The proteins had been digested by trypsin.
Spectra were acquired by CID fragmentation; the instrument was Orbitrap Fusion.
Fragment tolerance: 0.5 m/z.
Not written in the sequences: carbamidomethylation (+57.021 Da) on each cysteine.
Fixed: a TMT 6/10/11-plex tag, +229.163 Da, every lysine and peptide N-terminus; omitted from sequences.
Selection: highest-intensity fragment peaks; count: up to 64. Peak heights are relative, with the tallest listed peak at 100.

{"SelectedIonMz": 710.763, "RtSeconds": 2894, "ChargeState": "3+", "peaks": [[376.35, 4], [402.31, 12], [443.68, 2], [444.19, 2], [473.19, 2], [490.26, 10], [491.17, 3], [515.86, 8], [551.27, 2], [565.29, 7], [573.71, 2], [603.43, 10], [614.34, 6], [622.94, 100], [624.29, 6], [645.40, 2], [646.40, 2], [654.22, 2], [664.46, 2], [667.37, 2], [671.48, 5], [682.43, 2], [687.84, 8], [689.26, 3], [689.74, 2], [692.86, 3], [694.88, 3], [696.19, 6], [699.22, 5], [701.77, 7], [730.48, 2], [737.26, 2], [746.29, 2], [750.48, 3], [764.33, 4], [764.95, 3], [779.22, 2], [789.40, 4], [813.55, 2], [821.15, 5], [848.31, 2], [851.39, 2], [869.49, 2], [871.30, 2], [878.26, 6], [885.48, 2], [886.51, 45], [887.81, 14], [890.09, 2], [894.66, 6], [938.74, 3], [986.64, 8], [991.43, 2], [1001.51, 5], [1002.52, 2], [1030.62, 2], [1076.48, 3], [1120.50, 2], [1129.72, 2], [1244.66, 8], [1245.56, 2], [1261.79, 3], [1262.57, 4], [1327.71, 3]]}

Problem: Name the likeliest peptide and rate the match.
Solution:
1) KTDLNVDPWINK 99%

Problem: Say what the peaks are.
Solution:
376.35: y1
402.31: b3++
443.68: y5++
490.26: y2
491.17: y2 isotope
515.86: b5++
565.29: b6++
603.43: y3
622.94: b7++
789.40: y4
821.15: b10++
886.51: y5
1001.51: y6
1002.52: y6 isotope
1030.62: b5
1129.72: b6
1244.66: b7
1245.56: b7 isotope
1327.71: y9

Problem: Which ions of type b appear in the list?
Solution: b3, b5, b6, b7 and b10.

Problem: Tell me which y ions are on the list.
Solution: y1, y2, y3, y4, y5, y6 and y9.

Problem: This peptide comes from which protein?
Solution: Cyclopropane-fatty-acyl-phospholipid synthase (cfa, P0A9H7), residues 272 to 283.

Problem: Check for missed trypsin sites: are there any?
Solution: Number missed: 1, directly after K1.